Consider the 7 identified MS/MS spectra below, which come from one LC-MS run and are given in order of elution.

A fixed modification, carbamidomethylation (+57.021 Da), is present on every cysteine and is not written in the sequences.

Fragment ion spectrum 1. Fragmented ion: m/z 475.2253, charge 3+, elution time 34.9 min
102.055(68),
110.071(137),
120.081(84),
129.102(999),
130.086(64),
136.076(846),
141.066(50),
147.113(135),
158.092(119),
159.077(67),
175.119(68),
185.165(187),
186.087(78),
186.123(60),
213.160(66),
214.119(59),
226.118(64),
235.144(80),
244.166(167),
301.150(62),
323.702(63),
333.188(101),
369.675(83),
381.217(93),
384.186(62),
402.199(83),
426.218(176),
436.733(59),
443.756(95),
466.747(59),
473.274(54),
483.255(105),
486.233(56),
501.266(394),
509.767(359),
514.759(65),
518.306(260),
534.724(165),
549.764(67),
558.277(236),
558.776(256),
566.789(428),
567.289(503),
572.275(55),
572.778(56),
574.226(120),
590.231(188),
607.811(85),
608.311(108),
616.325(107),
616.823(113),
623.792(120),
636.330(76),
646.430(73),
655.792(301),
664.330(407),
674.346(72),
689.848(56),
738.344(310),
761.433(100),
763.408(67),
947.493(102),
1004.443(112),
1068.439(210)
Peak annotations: 175.119 y1 +R, 1068.439 y8, 534.724 y8^2, 655.792 y11^2 +GGK, 158.092 y1-NH3, 1004.443 y8-CH4SO, 623.792 y11-CH4SO^2, 102.055 imm. E, 136.076 imm. Y
What it could be: {"IGGKPQEDNM[Oxidation]YR": "90%"}

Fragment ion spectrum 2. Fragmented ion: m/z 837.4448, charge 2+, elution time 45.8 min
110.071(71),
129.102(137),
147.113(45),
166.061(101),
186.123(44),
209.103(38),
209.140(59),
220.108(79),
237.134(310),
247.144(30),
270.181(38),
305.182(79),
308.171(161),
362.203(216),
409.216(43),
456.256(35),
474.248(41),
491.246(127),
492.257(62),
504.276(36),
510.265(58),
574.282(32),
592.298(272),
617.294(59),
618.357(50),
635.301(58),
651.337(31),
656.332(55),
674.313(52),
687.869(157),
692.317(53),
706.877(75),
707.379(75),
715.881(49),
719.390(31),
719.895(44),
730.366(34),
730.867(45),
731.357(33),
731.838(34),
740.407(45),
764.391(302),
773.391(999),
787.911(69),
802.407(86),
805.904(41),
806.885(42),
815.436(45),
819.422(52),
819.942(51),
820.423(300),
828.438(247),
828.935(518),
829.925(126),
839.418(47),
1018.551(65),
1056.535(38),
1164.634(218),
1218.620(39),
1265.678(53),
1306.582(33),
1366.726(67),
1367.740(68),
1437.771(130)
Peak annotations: 147.113 y1 +K, 618.357 y5, 1018.551 y9, 1218.620 y11 +AE, 687.869 y12^2 +R, 456.256 b4, 656.332 b6 +AE, 1056.535 b10, 706.877 b13^2 +TVR, 764.391 b14^2 +D, 129.102 y1-H2O, 730.366 y6-NH3, 510.265 b5-NH3, 839.418 b8-NH3, 828.438 prec-H2O^2, 828.935 prec-NH3^2, 707.379 b13^2 isotope
What it could be: {"IADRAESLAETVRDK": "90%"}

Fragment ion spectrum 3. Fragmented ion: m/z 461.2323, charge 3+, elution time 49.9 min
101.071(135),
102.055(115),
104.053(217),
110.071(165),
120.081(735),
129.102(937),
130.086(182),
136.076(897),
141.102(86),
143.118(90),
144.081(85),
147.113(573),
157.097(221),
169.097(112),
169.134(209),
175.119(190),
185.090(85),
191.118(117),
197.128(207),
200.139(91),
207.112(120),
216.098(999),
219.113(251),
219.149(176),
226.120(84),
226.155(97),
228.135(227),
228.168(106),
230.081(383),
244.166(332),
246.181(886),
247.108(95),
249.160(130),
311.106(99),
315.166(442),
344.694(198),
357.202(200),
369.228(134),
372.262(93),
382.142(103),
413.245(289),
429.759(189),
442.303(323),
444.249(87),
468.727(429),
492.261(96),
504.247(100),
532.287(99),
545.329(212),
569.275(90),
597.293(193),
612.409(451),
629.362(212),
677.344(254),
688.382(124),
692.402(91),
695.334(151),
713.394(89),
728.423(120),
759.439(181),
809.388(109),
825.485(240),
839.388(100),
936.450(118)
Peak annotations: 175.119 y1 +R, 597.293 y5, 839.388 y8 +GAN, 936.450 y9 +P, 468.727 y9^2, 504.247 y10^2 +A, 157.097 b2 +GV, 228.135 b3 +A, 129.102 a2, 200.139 a3, 226.120 internal-APG, 104.053 imm. M, 110.071 imm. H, 120.081 imm. F
What it could be: {"GVAFAPGANPMHGR": "99%"}
Likely co-fragmented peptide: YM[Oxidation]AVPVVK (2+), giving 147.113 y1, 246.181 y2, 311.106 b2, 382.142 b3, 442.303 y4, 612.409 y6, 759.439 y7

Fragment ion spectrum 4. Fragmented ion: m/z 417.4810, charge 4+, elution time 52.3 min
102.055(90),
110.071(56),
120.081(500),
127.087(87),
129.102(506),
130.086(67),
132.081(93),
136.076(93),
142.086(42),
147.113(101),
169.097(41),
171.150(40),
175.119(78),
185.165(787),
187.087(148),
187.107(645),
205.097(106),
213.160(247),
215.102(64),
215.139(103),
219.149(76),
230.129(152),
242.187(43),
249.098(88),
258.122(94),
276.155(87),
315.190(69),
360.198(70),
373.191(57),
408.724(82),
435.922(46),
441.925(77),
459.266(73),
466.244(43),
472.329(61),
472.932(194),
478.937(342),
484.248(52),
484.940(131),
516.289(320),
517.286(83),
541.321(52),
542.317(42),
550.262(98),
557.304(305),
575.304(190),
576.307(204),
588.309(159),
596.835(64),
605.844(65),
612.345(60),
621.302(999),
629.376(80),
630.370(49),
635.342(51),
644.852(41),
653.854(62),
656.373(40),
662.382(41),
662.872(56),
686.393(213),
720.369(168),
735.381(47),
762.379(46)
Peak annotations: 147.113 y1 +K, 484.248 y4 +EAH, 612.345 y5 +K, 541.321 y9^2, 605.844 y10^2 +E, 662.382 y11^2 +L, 441.925 y11^3, 484.940 y12^3 +E, 215.102 b2 +DV, 129.102 y1-H2O, 130.086 y1-NH3, 466.244 y4-H2O, 596.835 y10-H2O^2, 187.107 a2, 102.055 imm. E, 110.071 imm. H
What it could be: {"DVELEKEVLKEAHK": "99%"}

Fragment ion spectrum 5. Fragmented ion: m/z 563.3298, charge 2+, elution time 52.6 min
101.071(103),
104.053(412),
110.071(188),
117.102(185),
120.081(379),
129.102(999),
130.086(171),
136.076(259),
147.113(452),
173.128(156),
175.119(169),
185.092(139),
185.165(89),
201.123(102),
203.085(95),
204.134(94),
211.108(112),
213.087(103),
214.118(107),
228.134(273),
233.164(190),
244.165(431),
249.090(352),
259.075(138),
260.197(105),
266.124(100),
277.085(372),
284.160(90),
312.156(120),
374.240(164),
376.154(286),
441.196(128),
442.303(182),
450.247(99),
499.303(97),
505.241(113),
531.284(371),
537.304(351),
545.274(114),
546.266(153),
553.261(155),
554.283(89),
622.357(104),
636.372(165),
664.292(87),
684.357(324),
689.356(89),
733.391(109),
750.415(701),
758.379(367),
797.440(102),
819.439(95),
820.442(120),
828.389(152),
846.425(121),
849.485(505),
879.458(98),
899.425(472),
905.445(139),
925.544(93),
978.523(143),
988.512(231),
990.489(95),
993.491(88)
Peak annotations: 147.113 y1 +K, 244.165 y2 +P, 684.357 y6, 797.440 y7 +I, 201.123 b2 +SI, 442.303 b4 +KI, 129.102 y1-H2O, 130.086 y1-NH3, 173.128 a2
What it could be: {"SIKIPEVDPK": "99%"}
Likely co-fragmented peptide: M[Oxidation]EVNVYNIK (2+), giving 260.197 y2, 277.085 b2, 374.240 y3, 376.154 b3, 537.304 y4, 636.372 y5, 750.415 y6, 849.485 y7, 978.523 y8

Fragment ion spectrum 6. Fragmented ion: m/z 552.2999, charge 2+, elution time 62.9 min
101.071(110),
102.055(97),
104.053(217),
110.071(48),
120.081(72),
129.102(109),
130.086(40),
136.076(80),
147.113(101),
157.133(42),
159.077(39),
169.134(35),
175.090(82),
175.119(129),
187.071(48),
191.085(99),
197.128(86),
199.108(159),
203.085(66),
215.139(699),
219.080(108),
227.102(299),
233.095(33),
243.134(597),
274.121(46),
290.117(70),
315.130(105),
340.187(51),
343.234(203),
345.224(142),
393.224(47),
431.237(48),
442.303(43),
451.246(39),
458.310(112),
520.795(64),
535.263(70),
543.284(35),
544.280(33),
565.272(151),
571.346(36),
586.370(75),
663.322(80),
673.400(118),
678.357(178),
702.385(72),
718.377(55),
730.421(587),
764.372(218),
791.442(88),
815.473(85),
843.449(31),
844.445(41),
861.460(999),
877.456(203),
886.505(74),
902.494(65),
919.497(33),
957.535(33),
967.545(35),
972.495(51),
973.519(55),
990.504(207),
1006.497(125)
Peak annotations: 175.119 y1 +R, 345.224 y3 +GL, 458.310 y4 +L, 586.370 y5 +Q, 673.400 y6 +S, 730.421 y7 +G, 861.460 y8 +M, 431.237 y8^2, 990.504 y9 +E, 243.134 b2 +LE, 843.449 y8-H2O, 972.495 y9-H2O, 215.139 a2, 101.071 imm. Q, 102.055 imm. E, 104.053 imm. M
What it could be: {"LEMGSQLGLR": "99%"}
Likely co-fragmented peptide: GEQIIGDFAR (2+), giving 187.071 b2, 315.130 b3, 393.224 y3, 565.272 y5, 678.357 y6, 791.442 y7, 919.497 y8

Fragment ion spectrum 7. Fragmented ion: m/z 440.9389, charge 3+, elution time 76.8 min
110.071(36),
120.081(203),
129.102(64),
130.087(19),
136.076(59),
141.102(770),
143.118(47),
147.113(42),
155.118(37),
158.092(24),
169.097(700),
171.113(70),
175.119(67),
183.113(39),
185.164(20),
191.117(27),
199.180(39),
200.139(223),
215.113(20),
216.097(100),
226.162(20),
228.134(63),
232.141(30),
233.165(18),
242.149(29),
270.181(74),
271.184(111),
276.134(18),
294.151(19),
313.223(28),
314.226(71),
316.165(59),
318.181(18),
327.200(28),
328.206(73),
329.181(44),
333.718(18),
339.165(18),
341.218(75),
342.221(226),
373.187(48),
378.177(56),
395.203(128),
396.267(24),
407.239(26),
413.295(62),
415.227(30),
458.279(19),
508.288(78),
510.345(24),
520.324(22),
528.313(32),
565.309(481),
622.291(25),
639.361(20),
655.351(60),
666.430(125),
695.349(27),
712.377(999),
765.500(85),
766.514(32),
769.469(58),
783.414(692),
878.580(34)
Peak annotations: 147.113 y1 +K, 666.430 y6, 333.718 y6^2, 765.500 y7 +V, 878.580 y8 +L, 228.134 b2 +NI, 329.181 b3 +T, 129.102 y1-H2O, 130.087 y1-NH3, 200.139 a2, 110.071 imm. H
What it could be: {"NITNLVGVHLLK": "90%"}

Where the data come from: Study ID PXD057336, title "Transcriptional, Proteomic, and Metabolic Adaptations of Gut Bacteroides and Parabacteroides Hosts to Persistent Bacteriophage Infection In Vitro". Digested with trypsin. Setup: Orbitrap Exploris 480, HCD.